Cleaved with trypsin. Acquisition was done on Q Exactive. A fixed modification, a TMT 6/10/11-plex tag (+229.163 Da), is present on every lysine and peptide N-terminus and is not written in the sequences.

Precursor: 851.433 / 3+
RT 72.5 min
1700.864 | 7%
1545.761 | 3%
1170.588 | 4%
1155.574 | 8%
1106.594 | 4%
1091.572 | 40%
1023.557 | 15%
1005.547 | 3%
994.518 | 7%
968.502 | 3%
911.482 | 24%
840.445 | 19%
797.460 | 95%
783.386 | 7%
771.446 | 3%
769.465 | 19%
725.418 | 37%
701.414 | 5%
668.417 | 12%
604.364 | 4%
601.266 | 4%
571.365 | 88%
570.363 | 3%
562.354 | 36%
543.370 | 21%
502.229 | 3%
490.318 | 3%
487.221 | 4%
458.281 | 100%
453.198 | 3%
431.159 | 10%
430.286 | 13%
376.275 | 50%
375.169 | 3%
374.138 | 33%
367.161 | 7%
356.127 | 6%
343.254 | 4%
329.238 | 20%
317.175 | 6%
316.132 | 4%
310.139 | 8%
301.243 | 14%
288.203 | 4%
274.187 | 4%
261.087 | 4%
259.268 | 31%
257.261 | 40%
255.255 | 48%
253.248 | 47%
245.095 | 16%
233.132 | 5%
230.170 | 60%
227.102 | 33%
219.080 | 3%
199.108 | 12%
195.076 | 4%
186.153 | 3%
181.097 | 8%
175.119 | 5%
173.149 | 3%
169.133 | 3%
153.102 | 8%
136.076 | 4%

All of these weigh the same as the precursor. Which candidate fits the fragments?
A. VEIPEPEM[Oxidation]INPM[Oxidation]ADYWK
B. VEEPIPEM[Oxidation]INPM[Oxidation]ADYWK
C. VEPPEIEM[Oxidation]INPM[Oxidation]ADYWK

Answer: A (VEIPEPEM[Oxidation]INPM[Oxidation]ADYWK).

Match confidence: almost certain, 99%
Identified fragments: 136.076 Imm-Y, 199.108 int. PE-28, 219.080 int. M[Oxidation]A, 227.102 int. PE, 230.170 tag ion, 245.095 int. PM[Oxidation], 301.243 a1, 316.132 int. PM[Oxidation]A, 329.238 b1, 356.127 int. PEM[Oxidation]-18, 374.138 int. PEM[Oxidation], 375.169 int. M[Oxidation]IN, 376.275 y1, 430.286 a2, 431.159 int. PM[Oxidation]AD, 453.198 int. PEPE, 458.281 b2, 487.221 int. PEM[Oxidation]I, 543.370 a3, 562.354 y2, 571.365 b3, 601.266 int. PEM[Oxidation]IN, 668.417 b4, 725.418 y3, 769.465 a5, 797.460 b5, 840.445 y4, 911.482 y5, 994.518 y6-64, 1005.547 b7-18, 1023.557 b7, 1091.572 y7-64, 1106.594 b8-64, 1155.574 y7, 1170.588 b8